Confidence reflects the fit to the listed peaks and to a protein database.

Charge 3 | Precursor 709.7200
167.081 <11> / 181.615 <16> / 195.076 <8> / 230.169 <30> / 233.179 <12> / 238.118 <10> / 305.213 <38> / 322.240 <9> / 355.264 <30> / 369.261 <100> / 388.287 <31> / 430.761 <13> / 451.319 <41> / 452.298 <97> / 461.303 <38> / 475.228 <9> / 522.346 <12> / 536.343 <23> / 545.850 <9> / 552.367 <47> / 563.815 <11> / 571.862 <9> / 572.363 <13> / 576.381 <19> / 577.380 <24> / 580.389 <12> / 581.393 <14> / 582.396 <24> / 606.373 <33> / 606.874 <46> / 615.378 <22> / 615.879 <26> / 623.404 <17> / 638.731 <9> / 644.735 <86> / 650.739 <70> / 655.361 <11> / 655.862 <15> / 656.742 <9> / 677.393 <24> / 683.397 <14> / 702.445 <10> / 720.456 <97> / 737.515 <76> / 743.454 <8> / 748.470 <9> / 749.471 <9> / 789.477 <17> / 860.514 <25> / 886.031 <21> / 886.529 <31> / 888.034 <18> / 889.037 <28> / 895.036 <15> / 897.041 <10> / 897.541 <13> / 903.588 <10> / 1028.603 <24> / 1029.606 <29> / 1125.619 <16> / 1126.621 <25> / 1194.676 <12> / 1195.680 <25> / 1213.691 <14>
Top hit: (tmtpro)-K(tmtpro)PS(ph)PAAS(ph)PATK(tmtpro), 0.99
Molecular formula: C70[13C]21H156N16[15N]6O30P2 | Explained intensity: 45% | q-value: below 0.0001 | From protein: MICAL-like protein 1 (MICALL1, Q8N3F8) | Position in protein: 638-648 | Taxon: Homo sapiens
Fragment matches: {"y1": 451.319, "y2": 552.367, "y3": 623.404, "y4": 720.456, "b1": 737.515, "b1²⁺": 369.261, "y3-NH3": 606.373, "y4-H2O": 702.445, "y5-H3PO4": 789.477, "y6-H3PO4": 860.514, "y6-H3PO4²⁺": 430.761, "y8-H3PO4": 1028.603, "b3-H3PO4": 903.588, "b3-H3PO4²⁺": 452.298, "b5-H3PO4²⁺": 536.343, "b6-H3PO4²⁺": 571.862, "b7-H3PO4²⁺": 655.361, "intact tag": 305.213, "b7-H3PO4²⁺+i": 655.862, "y8-H3PO4+i": 1029.606}

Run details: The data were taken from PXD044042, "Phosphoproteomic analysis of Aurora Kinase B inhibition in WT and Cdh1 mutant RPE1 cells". Taxonomy: Homo sapiens. The sample: strain: RPE1; material: cells; tmt mix: wild type and Cdh1 mutant, barasertib and untreated. Digestion protease: trypsin. For these measurements the instrument was Orbitrap Eclipse and fragmentation was done by HCD.